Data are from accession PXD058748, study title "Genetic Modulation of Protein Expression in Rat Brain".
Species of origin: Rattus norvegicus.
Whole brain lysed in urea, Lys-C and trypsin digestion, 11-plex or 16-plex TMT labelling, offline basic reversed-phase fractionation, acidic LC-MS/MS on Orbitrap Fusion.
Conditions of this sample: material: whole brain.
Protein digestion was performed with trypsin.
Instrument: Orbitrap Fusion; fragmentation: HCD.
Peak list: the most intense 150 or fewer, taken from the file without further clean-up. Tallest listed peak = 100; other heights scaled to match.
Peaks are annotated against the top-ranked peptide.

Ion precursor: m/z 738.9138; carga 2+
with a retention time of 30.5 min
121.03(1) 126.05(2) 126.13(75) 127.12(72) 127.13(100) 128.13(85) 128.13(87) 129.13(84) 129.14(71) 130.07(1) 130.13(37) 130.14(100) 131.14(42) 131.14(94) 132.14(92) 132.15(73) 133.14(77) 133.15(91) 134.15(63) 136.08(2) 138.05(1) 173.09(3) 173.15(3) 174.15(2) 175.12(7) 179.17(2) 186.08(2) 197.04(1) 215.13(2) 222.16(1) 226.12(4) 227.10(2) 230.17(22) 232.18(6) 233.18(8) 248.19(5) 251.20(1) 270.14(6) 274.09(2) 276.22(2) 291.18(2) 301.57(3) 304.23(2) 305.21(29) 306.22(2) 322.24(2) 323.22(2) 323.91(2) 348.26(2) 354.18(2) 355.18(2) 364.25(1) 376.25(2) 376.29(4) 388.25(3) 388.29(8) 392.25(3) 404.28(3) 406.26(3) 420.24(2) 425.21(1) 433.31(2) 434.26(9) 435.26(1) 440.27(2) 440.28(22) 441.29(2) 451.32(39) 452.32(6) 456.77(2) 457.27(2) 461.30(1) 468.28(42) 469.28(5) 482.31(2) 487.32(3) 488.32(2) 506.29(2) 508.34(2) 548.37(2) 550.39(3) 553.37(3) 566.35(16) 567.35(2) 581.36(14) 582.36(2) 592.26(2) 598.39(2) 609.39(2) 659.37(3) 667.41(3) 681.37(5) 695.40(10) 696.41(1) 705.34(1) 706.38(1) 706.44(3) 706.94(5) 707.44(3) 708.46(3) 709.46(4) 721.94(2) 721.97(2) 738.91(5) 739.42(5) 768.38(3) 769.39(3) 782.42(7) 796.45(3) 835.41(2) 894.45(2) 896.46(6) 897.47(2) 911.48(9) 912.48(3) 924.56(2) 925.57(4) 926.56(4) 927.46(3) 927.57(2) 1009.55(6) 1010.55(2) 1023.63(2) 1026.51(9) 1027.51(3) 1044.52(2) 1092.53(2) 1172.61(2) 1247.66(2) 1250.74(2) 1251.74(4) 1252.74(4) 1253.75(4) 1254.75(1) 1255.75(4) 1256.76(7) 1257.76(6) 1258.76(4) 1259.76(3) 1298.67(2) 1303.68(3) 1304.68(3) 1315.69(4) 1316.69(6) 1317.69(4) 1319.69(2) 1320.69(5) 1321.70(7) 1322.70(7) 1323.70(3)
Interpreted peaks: y1+ = 451.32 | y2+ = 566.35 | y3+ = 681.37 | y4+ = 782.42 | y5+ = 896.46 | y6+ = 1009.55 | b1+ = 468.28 | b2+ = 581.36 | b3+ = 695.40 | b4+ = 796.45 | b5+ = 911.48 | b6+ = 1026.51 | y1-H2O+ = 433.31 | b5-NH3+ = 894.45 | a1+ = 440.28 | a2+ = 553.37 | a3+ = 667.41 | prec++ = 738.91 | imm. Y = 136.08 | cleaved tag = 305.21 | reporter ion = 126.13 | reporter ion = 127.12 | reporter ion = 127.13 | reporter ion = 128.13 | reporter ion = 128.13 | reporter ion = 129.13 | reporter ion = 129.14 | reporter ion = 130.13 | reporter ion = 130.14 | reporter ion = 131.14 | reporter ion = 131.14 | reporter ion = 132.14 | reporter ion = 132.15 | reporter ion = 133.14 | reporter ion = 133.15 | reporter ion = 134.15 | cleaved tag M+1 = 306.22 | a1+ M+1 = 441.29 | y1+ M+1 = 452.32 | b1+ M+1 = 469.28 | y2+ M+1 = 567.35 | b2+ M+1 = 582.36 | b3+ M+1 = 696.41 | prec++ M+1 = 739.42 | y5+ M+1 = 897.47 | b5+ M+1 = 912.48 | y6+ M+1 = 1010.55 | b6+ M+1 = 1027.51
Peptide matches:
  (+304.21)-YLNTDDK(+304.21) [secure]
PTMs: a TMTpro tag on the N-terminus and a TMTpro tag on K7
Monoisotopic mass: 1475.8117 Da
Mass error: +0.9 ppm
Matched intensity: 83%
Backbone bonds with an ion: 6 of 6
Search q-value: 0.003
Organism: Rattus norvegicus